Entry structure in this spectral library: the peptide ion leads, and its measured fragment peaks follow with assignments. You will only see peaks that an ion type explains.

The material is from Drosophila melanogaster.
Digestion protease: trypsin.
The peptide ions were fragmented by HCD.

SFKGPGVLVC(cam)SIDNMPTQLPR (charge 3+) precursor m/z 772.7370
711.418,999 y6
1071.530,227 y9
272.173,205 y2
956.503,152 y8
786.455,127 b8
673.370,106 b7
842.459,103 y7
885.524,89 b9
385.257,80 y3
356.212,78 y6^2+
614.367,72 y5
133.044,65 imm C(cam)
207.114,58 a2
476.183,57 internal C(cam)SID
1271.645,56 y11
513.317,54 y4
175.120,46 y1
1184.614,40 y10
1054.502,40 y9-17
230.078,38 internal DN
327.168,36 internal PTQ
1431.676,34 y12
311.173,32 internal GPGV
1132.588,32 b11
420.226,31 b4
173.129,31 internal SI-28
185.166,30 internal VL-28
248.071,30 internal C(cam)S
120.082,30 imm F
213.161,29 internal VL
343.143,27 internal NMP
694.392,26 y6-17
1114.575,26 b11-18
255.145,25 y2-17
693.409,25 y6-18
393.731,24 b8^2+
1045.556,24 b10
373.191,22 internal LVC(cam)
283.178,21 internal KGP
104.054,21 imm M
235.109,20 b2
260.107,20 internal VC(cam)
655.358,19 b7-18
199.109,19 internal PT
201.124,19 internal SI
1414.655,18 y12-17
361.155,18 internal C(cam)SI
1254.624,18 y11-17
230.061,18 internal C(cam)S-18
171.114,17 internal PT-28
343.164,16 internal IDN
Chance of being right: 99%

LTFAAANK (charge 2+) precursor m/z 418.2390
129.103,999 y1-18
120.082,827 imm F
147.114,467 y1
187.145,285 a2
621.338,260 y6
130.087,244 y1-17
474.270,176 y5
215.140,143 b2
722.388,110 y7
403.231,108 y4
332.194,88 y3
261.157,84 y2
290.151,79 internal FAA
197.129,73 b2-18
101.108,53 imm K
244.130,50 y2-17
Chance of being right: 99%

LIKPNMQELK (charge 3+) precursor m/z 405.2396
129.103,999 y1-18
859.438,573 y7
199.181,210 a2
147.113,180 y1
260.198,133 y2
130.087,112 y1-17
494.270,100 y8^2+
600.247,79 internal PNMQE
212.104,75 internal PN
242.187,75 y2-18
762.385,67 y6
430.222,65 y7^2+
842.416,61 y7-17
101.072,59 imm Q
104.054,59 imm M
648.341,55 y5
517.300,49 y4
500.273,47 y4-17
227.176,44 b2
713.333,41 internal PNMQEL
471.204,37 internal PNMQ
841.428,36 y7-18
389.241,34 y3
371.230,32 y3-18
499.290,29 y4-18
343.146,28 internal PNM
485.759,25 y8-17^2+
258.110,24 internal QE
389.151,21 internal MQE
549.344,18 b5-17
102.056,16 imm E
566.371,16 b5
Chance of being right: 99%